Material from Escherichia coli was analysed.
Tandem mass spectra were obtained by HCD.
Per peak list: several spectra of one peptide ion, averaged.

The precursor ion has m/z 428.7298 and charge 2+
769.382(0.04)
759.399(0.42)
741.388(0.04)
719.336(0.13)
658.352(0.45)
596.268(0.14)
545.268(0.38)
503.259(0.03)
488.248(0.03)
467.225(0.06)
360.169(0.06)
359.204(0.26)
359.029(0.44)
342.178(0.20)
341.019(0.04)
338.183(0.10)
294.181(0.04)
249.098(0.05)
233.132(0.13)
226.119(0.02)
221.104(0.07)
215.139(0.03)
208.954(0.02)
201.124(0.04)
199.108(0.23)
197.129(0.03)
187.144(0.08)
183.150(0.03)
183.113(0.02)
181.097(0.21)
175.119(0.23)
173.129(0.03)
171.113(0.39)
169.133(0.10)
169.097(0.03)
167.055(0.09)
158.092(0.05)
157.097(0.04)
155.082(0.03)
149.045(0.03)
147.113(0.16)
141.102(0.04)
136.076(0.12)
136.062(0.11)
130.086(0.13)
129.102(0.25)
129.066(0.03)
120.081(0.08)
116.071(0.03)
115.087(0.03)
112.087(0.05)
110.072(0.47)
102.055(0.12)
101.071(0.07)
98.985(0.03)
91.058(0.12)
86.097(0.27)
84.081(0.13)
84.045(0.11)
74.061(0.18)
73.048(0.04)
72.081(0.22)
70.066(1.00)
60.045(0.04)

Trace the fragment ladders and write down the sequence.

The precursor, m/z 428.7298 with charge state 2+, has neutral mass 855.445 Da.

y ions in order from the C-terminus, measured from water plus a proton (19.018):
y1 175.119: +156.101 = R
y3 359.204: +184.085 = a gap that could be P + S
y4 488.248: +129.044 = E
y5 545.268: +57.020 = G
y6 658.352: +113.084 = L/I
y7 759.399: +101.047 = T
Beyond the last y ion, up to the whole peptide (MH+): 97.05 = P

So far the sequence reads PTLGE[184.085 Da]R, with masses in place of the unread parts. Leu and Ile weigh the same, so both are written L.

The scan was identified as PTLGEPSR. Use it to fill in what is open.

PS weighs 184.085, for the gap of 184.085.
Calculated mass 855.445 Da; observed 855.445 Da.

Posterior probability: 0.99
Interpreted peaks: 175.119 y1 +R | 359.204 y3 +PS | 488.248 y4 +E | 545.268 y5 +G | 658.352 y6 +L | 759.399 y7 +T | 199.108 b2 +PT | 158.092 y1-NH3 | 342.178 y3-NH3 | 741.388 y7-H2O | 181.097 b2-H2O | 294.181 b3-H2O | 171.113 a2 | 187.144 int TL-CO | 197.129 int TL-H2O | 215.139 int TL | 60.045 immonium S | 70.066 immonium P | 74.061 immonium T | 84.045 immonium E-H2O | 86.097 immonium L/I | 102.055 immonium E | 112.087 immonium R-NH3